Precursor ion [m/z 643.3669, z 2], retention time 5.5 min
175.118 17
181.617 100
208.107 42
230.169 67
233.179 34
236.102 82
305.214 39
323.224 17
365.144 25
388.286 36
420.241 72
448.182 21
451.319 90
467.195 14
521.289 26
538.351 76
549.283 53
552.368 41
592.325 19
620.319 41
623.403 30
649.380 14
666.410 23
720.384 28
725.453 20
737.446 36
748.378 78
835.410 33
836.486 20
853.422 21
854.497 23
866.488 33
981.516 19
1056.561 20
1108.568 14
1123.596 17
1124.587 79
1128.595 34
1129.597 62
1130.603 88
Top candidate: [+304.2071]-DEAGAK[+304.2071]S
Conf.: good
Mods: a TMTpro tag on the N-terminus and a TMTpro tag on K6
Chemical formula: C42[13C]14H94N10[15N]4O19
Monoisotopic mass: 1284.7171 Da
Error: +1.7 ppm
Intensity explained: 34%
Bond coverage: 4 of 6
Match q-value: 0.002
From protein: Phosphatidylinositol 3,4,5-trisphosphate 5-phosphatase 2 (INPPL1, O15357)
Location: 894-900
Species: Homo sapiens
Neutral mass: 1284.719 Da
Peptide ends: one end was not made by the enzyme
Fragment annotation: 305.214 -> cleaved tag, 420.241 -> b1, 521.289 -> a2, 538.351 -> y2, 549.283 -> b2, 592.325 -> a3, 620.319 -> b3, 649.380 -> y4-NH3, 666.410 -> y4, 720.384 -> a5, 737.446 -> y5, 748.378 -> b5, 866.488 -> y6

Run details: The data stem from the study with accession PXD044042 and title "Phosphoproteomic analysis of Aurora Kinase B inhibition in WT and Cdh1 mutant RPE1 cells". Taxon: Homo sapiens. The study asks how inhibition of Aurora kinase B with barasertib changes protein phosphorylation in wild-type and Cdh1 mutant RPE1 cells. Conditions were multiplexed with TMT16 labelling, and phosphopeptides were enriched and analysed; both runs hold the pooled labelled mix. Experimental condition: strain: RPE1; material: cells; tmt mix: wild type and Cdh1 mutant, barasertib and untreated. Proteins were digested with trypsin. How were the spectra acquired? On Orbitrap Eclipse, using HCD.